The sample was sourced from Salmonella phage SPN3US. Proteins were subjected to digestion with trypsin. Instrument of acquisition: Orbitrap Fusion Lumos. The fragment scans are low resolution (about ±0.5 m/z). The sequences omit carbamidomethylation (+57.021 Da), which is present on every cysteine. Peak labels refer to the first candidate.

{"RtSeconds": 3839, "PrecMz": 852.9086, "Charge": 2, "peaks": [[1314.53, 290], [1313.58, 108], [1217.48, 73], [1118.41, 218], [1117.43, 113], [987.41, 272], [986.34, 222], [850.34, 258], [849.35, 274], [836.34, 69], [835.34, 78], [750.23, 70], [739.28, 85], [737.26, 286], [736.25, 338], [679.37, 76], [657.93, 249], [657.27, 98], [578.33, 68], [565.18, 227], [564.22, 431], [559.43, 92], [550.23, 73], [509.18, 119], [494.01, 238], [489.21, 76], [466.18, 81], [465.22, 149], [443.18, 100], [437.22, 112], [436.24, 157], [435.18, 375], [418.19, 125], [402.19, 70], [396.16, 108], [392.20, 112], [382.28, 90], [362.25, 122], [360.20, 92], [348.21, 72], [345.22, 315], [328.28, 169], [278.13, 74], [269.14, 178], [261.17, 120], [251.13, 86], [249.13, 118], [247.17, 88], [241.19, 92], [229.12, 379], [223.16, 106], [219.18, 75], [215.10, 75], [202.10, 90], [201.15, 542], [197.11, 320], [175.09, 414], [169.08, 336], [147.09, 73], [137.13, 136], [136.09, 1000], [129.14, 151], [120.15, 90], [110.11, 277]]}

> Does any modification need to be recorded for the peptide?
Negative.

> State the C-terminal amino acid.
It is arginine (R).

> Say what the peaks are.
| m/z | ion |
|---|---|
| 175.09 | y1 |
| 435.18 | y3 |
| 564.22 | y4 |
| 679.37 | y5 |
| 736.25 | y6 |
| 849.35 | y7 |
| 986.34 | y8 |
| 1117.43 | y9 |
| 559.43 | y9^2+ |
| 1313.58 | y11 |
| 657.27 | y11^2+ |
| 739.28 | y12^2+ |
| 229.12 | b2 |
| 392.20 | b3 |
| 489.21 | b4 |
| 418.19 | y3-NH3 |
| 550.23 | y9-H2O^2+ |
| 201.15 | a2 |
| 110.11 | imm H |
| 136.09 | imm Y |

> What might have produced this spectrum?
- DLYPVMHIGDEPYR - confident, 99%

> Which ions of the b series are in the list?
b2, b3 and b4.

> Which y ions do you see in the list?
y1, y3, y4, y5, y6, y7, y8, y9, y11 and y12.

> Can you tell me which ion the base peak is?
Peak m/z 136.09 -> imm Y: the immonium ion of tyrosine.

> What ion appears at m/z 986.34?
Identity of m/z 986.34: y8 - the last 8 residues (HIGDEPYR), charge 1+.